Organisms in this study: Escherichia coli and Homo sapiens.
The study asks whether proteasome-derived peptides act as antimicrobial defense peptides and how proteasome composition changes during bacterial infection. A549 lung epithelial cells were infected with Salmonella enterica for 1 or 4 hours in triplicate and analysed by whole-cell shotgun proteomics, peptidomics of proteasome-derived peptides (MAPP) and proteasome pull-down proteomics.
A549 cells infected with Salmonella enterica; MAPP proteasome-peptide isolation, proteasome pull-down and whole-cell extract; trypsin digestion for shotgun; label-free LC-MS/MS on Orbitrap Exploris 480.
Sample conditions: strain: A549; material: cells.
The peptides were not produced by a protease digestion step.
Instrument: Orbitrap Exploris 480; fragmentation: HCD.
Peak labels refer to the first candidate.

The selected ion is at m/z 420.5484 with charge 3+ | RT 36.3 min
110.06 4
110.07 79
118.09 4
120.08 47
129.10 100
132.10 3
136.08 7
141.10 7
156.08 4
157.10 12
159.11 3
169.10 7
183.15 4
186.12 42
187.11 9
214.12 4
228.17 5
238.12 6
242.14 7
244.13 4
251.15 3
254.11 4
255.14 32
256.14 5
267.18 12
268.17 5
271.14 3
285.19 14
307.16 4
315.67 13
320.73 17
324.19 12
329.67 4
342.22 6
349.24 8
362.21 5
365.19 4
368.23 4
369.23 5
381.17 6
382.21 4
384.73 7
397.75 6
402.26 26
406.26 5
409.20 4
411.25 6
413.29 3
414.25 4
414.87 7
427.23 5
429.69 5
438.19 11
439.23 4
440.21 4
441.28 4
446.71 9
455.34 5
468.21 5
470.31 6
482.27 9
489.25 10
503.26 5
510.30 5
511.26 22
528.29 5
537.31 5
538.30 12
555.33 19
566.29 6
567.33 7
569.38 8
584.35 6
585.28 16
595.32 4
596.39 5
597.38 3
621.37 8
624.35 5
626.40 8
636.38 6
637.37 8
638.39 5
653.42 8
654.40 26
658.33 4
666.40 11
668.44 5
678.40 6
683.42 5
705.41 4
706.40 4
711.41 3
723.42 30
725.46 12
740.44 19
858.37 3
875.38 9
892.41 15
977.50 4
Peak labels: 118.09 y(1), 255.14 y(2), 368.23 y(3), 482.27 y(4), 585.28 y(5), 414.25 b(3), 528.29 b(4), 892.41 b(7), 446.71 b(7)++, 503.26 b(8)++, 268.17 b(2)-NH3, 511.26 b(4)-NH3, 256.14 b(4)-NH3++, 658.33 b(5)-NH3, 329.67 b(5)-NH3++, 381.17 b(6)-NH3++, 875.38 b(7)-NH3, 438.19 b(7)-NH3++, 414.87 precursor-NH3+++, 365.19 int(NIH), 468.21 int(CNIH), 110.07 Imm-H, 120.08 Imm-F
Peptide: KRENFCNIHV (prob. 99%)
Modified residues: none | Mass error: -0.6 ppm | Matched intensity: 31% | Cleavages seen: 7 of 9 | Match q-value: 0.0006 | Order not fixed by the main ion series: K1-E3